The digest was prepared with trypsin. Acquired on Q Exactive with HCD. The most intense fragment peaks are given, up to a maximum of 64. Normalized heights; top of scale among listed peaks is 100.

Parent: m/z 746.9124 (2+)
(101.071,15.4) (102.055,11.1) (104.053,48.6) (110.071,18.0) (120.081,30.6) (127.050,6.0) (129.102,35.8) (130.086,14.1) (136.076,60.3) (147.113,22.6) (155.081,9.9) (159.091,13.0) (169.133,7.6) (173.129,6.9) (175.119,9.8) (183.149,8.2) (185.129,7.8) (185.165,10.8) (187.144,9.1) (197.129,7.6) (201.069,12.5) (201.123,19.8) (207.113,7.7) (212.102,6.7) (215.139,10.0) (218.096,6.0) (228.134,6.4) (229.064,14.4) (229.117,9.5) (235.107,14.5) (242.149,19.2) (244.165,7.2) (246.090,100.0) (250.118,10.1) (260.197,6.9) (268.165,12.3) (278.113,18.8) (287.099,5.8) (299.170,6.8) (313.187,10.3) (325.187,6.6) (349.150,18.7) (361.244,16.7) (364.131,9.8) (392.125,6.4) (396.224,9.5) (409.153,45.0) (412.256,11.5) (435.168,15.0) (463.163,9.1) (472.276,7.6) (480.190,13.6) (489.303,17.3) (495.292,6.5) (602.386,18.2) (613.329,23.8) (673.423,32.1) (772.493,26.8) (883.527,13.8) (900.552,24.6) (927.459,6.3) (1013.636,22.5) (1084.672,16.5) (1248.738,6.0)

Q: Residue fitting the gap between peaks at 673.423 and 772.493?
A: The distance between the peaks is 99.070, which fits the residue mass of valine (V), 99.068.

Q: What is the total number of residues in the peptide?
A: Peptide length = 13 residues.

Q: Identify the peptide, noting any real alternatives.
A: MNYALQVALQTIK [very strong]

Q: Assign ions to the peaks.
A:
147.11  y1
260.20  y2
361.24  y3
489.30  y4
602.39  y5
673.42  y6
772.49  y7
900.55  y8
1013.64  y9
1084.67  y10
246.09  b2
409.15  b3
480.19  b4
129.10  y1-H2O
130.09  y1-NH3
472.28  y4-NH3
883.53  y8-NH3
229.06  b2-NH3
392.13  b3-NH3
463.16  b4-NH3
218.10  a2
185.13  internal AL
187.14  internal TI-CO
197.13  internal TI-H2O
207.11  internal YA-CO
215.14  internal TI
228.13  internal QV
235.11  internal YA
242.15  internal LQ
250.12  internal NY-CO
278.11  internal NY
299.17  internal QVA
313.19  internal ALQ
349.15  internal NYA
412.26  internal ALQV
101.07  immonium Q
104.05  immonium M
136.08  immonium Y

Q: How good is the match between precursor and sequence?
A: The expected m/z is 746.9132, making the error -1.1 ppm.

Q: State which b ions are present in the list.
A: b2, b3 and b4.